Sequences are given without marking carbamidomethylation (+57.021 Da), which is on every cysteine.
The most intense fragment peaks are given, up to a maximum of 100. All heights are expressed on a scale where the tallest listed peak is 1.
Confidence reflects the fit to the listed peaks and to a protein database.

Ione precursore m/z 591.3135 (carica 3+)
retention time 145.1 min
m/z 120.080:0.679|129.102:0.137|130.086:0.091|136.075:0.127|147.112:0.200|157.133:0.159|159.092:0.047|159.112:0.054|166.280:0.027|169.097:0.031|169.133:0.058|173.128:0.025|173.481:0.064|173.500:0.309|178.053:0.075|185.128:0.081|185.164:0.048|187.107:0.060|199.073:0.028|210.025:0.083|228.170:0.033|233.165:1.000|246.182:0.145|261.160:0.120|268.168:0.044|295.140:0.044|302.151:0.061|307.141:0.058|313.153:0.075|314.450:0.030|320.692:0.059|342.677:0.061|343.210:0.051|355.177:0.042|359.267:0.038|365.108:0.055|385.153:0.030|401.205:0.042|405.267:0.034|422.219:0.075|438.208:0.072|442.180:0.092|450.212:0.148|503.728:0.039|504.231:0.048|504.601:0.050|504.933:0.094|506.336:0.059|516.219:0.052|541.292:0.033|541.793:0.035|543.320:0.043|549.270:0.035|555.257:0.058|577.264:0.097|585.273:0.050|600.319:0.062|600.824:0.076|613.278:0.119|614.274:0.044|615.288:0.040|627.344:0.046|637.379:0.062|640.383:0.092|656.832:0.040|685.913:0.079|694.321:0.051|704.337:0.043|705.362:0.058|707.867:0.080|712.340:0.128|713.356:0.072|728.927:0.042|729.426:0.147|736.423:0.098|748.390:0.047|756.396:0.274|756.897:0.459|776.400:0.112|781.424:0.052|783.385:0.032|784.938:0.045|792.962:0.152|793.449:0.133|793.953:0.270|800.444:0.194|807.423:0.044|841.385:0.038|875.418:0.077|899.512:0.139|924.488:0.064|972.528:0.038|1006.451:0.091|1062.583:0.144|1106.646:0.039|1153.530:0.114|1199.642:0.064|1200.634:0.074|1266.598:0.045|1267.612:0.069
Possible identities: {"FIPSQHYVYMFLVK": "very high"}
Modified residues: none; Formula: C88H126N18O19S; Error: +1.1 ppm; Bonds covered: 11 of 13; Species: Mus musculus; Observed mass: 1770.919 Da; Order taken from the database: F1-I2, S4-Q5
Assignments: Imm-F (120.080) | y1-H2O (129.102) | y1-NH3 (130.086) | Imm-Y (136.075) | y1 (147.112) | y2-H2O (228.170) | a2 (233.165) | y2 (246.182) | b2 (261.160) | internal PSQ-H2O (295.140) | internal PSQ (313.153) | y3 (359.267) | internal YMF (442.180) | internal PSQH (450.212) | y12+++ (504.601) | y4 (506.336) | y9++ (600.319) | y9++ 13C (600.824) | internal PSQHY (613.278) | y5 (637.379) | y11++ (707.867) | internal PSQHYV (712.340) | y12++ (756.396) | y12++ 13C (756.897) | y6 (800.444) | y7 (899.512) | y8 (1062.583) | y9 (1199.642) | b10 (1266.598)

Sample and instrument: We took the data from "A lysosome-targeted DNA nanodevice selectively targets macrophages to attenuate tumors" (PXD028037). Sample: Mus musculus. Digestion enzyme: trypsin. Precursors were fragmented using HCD; instrument: Orbitrap Fusion Lumos.